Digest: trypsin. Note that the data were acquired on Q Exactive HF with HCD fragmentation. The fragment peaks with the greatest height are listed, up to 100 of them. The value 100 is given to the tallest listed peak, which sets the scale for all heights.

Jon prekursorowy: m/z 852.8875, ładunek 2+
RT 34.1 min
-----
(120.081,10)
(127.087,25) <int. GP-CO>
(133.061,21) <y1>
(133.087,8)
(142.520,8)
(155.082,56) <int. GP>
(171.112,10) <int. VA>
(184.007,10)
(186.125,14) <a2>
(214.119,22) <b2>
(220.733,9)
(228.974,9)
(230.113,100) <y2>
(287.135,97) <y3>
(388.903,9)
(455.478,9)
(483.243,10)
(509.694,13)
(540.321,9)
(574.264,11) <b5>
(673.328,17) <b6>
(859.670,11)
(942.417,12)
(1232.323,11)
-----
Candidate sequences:
#1 NVTC[Carbamidomethyl]VVAAC[Carbamidomethyl]ENSIGPN, 90%
Modified residues: carbamidomethylation on C4 and carbamidomethylation on C9 | Monoisotopic mass: 1703.7607 Da | Precursor mass error: -0.2 ppm | Intensity explained: 73% | Cleavages seen: 6 of 15 | Precursor neutral mass: 1703.760 Da